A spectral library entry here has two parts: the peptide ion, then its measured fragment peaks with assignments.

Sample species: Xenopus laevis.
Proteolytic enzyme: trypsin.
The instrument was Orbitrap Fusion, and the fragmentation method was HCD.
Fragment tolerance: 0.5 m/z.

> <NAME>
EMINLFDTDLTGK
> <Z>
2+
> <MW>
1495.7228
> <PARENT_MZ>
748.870
     Peak   peak_mz    RA (%)       Ion
=======================================
        1    129.07        59    y1-H2O
        2    136.05        68
        3    167.04        23
        4    171.08        25
        5    175.17        24
        6    185.09        62
        7    204.10        36        y2
        8    213.08        32
        9    228.16        79
       10    232.97        97        a2
       11    244.15        42
       12    260.98        85        b2
       13    305.15        33        y3
       14    341.21        29
       15    356.12        26    b3-H2O
       16    357.23        26
       17    418.29        49        y4
       18    424.32        29
       19    442.32        33
       20    456.19        22
       21    470.31        28    b4-H2O
       22    582.95        23
       23    593.47        30
       24    601.21        21        b5
       25    634.33        50        y6
       26    685.36        22
       27    687.49        28
       28    729.36        25
       29    731.41        31
       30    785.37        25
       31    896.45       100        y8
       32    897.41        75
       33   1008.64        24
       34   1009.50        42        y9
       35   1010.49        22 y9 isotope
       36   1097.17        23
       37   1107.49        21
       38   1123.44        66       y10
       39   1124.55        55 y10 isotope
       40   1237.59        32
//
Estimated probability: 0.99